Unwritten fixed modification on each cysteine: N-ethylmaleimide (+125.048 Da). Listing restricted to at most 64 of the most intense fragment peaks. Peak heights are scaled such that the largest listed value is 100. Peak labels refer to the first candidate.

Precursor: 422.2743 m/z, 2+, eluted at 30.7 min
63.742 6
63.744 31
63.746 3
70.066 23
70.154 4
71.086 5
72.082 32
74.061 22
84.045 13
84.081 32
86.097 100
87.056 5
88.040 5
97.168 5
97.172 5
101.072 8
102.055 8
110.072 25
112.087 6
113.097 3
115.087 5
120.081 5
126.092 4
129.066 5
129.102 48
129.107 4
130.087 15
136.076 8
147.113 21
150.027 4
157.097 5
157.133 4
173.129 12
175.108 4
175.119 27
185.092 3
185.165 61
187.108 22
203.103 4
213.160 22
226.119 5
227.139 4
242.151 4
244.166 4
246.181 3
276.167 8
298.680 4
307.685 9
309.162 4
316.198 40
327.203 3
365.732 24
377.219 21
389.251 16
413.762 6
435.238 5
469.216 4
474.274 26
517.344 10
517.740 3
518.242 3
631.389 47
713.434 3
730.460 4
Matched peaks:
72.082 → Imm-V
74.061 → Imm-T
84.081 → Imm-K-NH3
86.097 → Imm-L/I
87.056 → Imm-N
112.087 → Imm-R-NH3
175.119 → y1
185.165 → a2
213.160 → b2
276.167 → y2
307.685 → y5-NH3++
316.198 → y5++
327.203 → b3
365.732 → y6++
389.251 → y3
413.762 → prec-NH3++
517.344 → y4
631.389 → y5
713.434 → y6-NH3
730.460 → y6
Best match: LVNKLTR (very strong, 99%)
Elemental formula: C37H70N12O10; Theoretical neutral mass: 842.5338 Da; Intensity explained: 54%; Cleavages seen: 6 of 6; Measured neutral mass: 842.534 Da

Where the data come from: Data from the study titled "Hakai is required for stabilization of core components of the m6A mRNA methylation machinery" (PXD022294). The sample was sourced from Drosophila melanogaster. Sample details: strain: S2R+; material: cells; genotype: control knockdown (lacZ dsRNA). Proteolysis was carried out with trypsin. Instrument and fragmentation method: Q Exactive Plus, HCD.